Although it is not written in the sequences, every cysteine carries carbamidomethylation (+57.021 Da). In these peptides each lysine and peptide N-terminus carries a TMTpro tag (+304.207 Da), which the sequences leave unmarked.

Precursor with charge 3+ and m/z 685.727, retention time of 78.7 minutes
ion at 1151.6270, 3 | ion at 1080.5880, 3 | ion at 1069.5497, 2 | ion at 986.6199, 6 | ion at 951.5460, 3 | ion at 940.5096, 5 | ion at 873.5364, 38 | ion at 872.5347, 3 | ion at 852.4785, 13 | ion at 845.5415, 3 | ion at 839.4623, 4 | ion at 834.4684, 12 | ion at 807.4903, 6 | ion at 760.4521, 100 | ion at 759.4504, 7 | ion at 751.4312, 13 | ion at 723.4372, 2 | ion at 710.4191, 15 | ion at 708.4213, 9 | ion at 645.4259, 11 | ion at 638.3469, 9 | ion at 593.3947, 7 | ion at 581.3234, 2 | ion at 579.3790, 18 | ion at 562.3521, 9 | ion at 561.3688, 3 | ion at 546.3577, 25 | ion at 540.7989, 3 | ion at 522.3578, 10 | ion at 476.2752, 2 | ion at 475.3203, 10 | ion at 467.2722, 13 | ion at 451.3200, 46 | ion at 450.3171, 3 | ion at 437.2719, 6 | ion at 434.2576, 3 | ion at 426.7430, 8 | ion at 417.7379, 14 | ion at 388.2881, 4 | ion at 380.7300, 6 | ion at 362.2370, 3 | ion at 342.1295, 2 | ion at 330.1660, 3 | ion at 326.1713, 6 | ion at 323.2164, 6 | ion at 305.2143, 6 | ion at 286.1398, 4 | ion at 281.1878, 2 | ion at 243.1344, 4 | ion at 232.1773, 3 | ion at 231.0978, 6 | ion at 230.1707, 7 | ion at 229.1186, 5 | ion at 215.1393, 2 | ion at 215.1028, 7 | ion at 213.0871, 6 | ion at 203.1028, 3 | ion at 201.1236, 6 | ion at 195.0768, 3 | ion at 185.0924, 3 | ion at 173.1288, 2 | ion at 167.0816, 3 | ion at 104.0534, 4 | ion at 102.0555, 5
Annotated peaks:
y1 451.32
y2 579.38
y3 710.42
y4 839.46
y5 940.51
y6 1069.55
b1 362.24
b2 475.32
b3 546.36
b4 645.43
b5 760.45
b6 873.54
b7 986.62
y2-18 561.37
y2-17 562.35
a6 845.54
DI-28 internal 201.12
ET-28 internal 203.10
ET-18 internal 213.09
VD internal 215.10
IE-28 internal 215.14
DI internal 229.12
ET internal 231.10
IE internal 243.13
AVD internal 286.14
imm(E) 102.06
imm(M) 104.05
intact tag 305.21
Peptide matches:
  GLAVDIIETEMQK (0.99)
Formula: C78[13C]14H157N17[15N]4O28S | Calculated mass: 2054.1579 Da | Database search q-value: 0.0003 | Neutral mass: 2054.159 Da
Another precursor seems to contribute: EFGITVEAVVDAAK [z=3] - y2 522.36, b2 581.32, y3 593.39, b3 638.35, y4 708.42, b4 751.43, y5 807.49, b5 852.48, b6 951.55, b7 1080.59, b8 1151.63

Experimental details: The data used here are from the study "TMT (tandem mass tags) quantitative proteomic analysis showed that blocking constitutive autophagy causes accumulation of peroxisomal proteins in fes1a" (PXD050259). The sample is from Arabidopsis thaliana. The digest was prepared with trypsin. Which instrument and fragmentation? Q Exactive HF and HCD.